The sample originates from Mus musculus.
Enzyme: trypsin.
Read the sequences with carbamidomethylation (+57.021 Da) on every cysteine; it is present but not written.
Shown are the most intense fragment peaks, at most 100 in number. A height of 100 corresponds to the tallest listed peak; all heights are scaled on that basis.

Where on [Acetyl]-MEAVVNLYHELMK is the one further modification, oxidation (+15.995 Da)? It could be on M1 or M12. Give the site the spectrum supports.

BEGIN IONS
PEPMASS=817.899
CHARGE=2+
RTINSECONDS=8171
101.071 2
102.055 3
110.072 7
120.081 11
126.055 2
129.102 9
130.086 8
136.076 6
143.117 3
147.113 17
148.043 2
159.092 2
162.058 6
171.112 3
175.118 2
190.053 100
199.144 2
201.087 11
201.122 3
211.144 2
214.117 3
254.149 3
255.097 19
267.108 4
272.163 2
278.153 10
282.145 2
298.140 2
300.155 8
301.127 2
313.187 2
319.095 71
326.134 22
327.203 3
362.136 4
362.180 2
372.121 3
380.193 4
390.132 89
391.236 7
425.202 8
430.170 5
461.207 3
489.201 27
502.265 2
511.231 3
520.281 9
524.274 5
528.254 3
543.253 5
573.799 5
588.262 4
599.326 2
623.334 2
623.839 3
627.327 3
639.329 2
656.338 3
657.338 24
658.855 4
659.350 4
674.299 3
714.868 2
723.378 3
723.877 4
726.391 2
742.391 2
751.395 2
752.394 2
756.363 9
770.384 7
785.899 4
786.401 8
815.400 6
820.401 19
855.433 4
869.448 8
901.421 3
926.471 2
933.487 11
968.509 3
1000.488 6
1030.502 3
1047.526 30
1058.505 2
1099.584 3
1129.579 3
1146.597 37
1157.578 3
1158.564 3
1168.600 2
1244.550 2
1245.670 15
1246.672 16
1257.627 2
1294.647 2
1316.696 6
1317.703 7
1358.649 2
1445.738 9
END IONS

Position of the modification: M1. Written out: [Acetyl]-M[Oxidation]EAVVNLYHELMK. The modification must be on M1, not on M12, to fit b1 at 190.053, b2 at 319.095 and b3 at 390.132.

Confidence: very strong, 99%
Fragment ions: [(102.055, "immonium E"), (110.072, "immonium H"), (129.102, "y1-H2O"), (130.086, "y1-NH3"), (136.076, "immonium Y"), (143.117, "internal AV-CO"), (147.113, "y1"), (162.058, "a1"), (171.112, "internal AV"), (190.053, "b1"), (199.144, "internal VV"), (201.087, "internal EA"), (214.117, "internal VN"), (255.097, "b2-CH4SO"), (267.108, "internal HE"), (278.153, "y2"), (282.145, "internal EAV-H2O"), (300.155, "internal EAV"), (301.127, "internal YH"), (313.187, "internal VVN"), (319.095, "b2"), (326.134, "b3-CH4SO"), (327.203, "internal VNL"), (362.136, "a3"), (362.180, "internal HEL-H2O"), (372.121, "b3-H2O"), (380.193, "internal HEL"), (390.132, "b3"), (391.236, "y3"), (425.202, "b4-CH4SO"), (430.170, "internal YHE"), (461.207, "a4"), (489.201, "b4"), (502.265, "y4-H2O"), (511.231, "internal HELM"), (520.281, "y4"), (524.274, "y8^2"), (528.254, "internal NLYH"), (543.253, "internal LYHE"), (573.799, "y9^2"), (588.262, "b5"), (623.334, "y10^2"), (623.839, "y10^2 iso1"), (639.329, "y5-H2O"), (657.338, "y5"), (658.855, "y11^2"), (714.868, "y12-NH3^2"), (723.378, "y12^2"), (723.877, "y12^2 iso1"), (751.395, "b7-CH4SO"), (785.899, "precursor-CH4SO^2"), (786.401, "precursor-CH4SO^2 iso1"), (815.400, "b7"), (820.401, "y6"), (933.487, "y7"), (1030.502, "y8-NH3"), (1047.526, "y8"), (1129.579, "y9-NH3"), (1146.597, "y9"), (1244.550, "b10"), (1245.670, "y10"), (1246.672, "y10 iso1"), (1316.696, "y11"), (1317.703, "y11 iso1"), (1445.738, "y12")]